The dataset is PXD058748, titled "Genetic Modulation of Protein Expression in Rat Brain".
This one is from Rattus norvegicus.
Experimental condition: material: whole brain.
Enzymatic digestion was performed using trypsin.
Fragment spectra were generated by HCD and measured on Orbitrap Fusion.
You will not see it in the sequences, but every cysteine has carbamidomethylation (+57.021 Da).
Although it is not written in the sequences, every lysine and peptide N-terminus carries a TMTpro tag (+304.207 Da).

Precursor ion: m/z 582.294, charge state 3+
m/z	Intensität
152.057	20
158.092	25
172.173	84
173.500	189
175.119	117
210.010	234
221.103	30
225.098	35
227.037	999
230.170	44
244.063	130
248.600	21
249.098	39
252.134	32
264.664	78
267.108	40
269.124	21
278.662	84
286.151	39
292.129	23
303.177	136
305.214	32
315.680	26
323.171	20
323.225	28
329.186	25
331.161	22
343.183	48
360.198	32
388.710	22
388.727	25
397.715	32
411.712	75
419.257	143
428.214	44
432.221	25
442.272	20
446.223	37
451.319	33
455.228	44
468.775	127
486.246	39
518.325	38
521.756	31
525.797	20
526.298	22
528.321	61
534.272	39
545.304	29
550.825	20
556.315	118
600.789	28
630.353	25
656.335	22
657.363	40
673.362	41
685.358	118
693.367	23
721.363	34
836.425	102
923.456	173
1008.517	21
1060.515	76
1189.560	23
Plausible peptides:
  NHEHSYQLEQR - 99%
Backbone bonds with an ion: 10 of 10; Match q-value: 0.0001; Source protein: Ankyrin repeat and IBR domain-containing protein 1 (Ankib1, D4A731); Taxon: Rattus norvegicus; Neutral mass: 1743.860 Da
Fragment annotation: [(158.092, "y1-NH3"), (175.119, "y1"), (278.662, "b2++"), (286.151, "y2-NH3"), (303.177, "y2"), (305.214, "cleaved tag"), (343.183, "b3++"), (411.712, "b4++"), (419.257, "b1"), (432.221, "y3"), (446.223, "b5-H2O++"), (455.228, "b5++"), (521.756, "y8-H2O++"), (528.321, "a2"), (545.304, "y4"), (556.315, "b2"), (600.789, "b7++"), (656.335, "y5-NH3"), (657.363, "a3"), (673.362, "y5"), (685.358, "b3"), (836.425, "y6"), (923.456, "y7"), (1060.515, "y8"), (1189.560, "y9")]